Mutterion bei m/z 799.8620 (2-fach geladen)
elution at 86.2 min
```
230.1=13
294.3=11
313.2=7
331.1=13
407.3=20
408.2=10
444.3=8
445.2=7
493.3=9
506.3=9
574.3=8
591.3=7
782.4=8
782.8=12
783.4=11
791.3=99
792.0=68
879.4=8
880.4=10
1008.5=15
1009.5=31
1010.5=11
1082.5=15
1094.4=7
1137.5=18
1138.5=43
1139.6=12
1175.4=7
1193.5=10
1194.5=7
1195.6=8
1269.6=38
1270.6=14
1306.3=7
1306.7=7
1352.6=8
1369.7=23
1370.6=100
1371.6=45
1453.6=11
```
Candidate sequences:
1. TQTMEEDEEVLFK	99%
Modifications: none; Molecular formula: C68H107N15O27S; Mass error: -5.4 ppm; Explained intensity: 35%; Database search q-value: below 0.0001; Source protein: RanBD1 domain-containing protein (AB1Y20_021016, A0AB34JL32); Measured neutral mass: 1597.709 Da; Order not fixed by the main ion series: T1-Q2, D7-E9, F12-K13
Peak identities: 230.1 b2, 294.3 y2, 313.2 b3-H2O, 331.1 b3, 407.3 y3, 444.3 b4-H2O, 506.3 y4, 574.3 b5-NH3, 591.3 b5, 791.3 prec-H2O²⁺, 879.4 y7, 1008.5 y8, 1137.5 y9, 1175.4 b10-NH3, 1352.6 y11-NH3, 1369.7 y11

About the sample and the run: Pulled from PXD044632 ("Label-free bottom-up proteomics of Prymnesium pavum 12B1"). Sample organism: Prymnesium parvum. Conditions of this sample: strain: 12B1; material: lyophilized cell pellet; extract: tryptic peptides (urea/SDS lysate). For digestion, trypsin was used. Fragmentation was carried out by CID, with Orbitrap Fusion as the instrument. Fragment masses are of low resolution, good to about 0.5 m/z.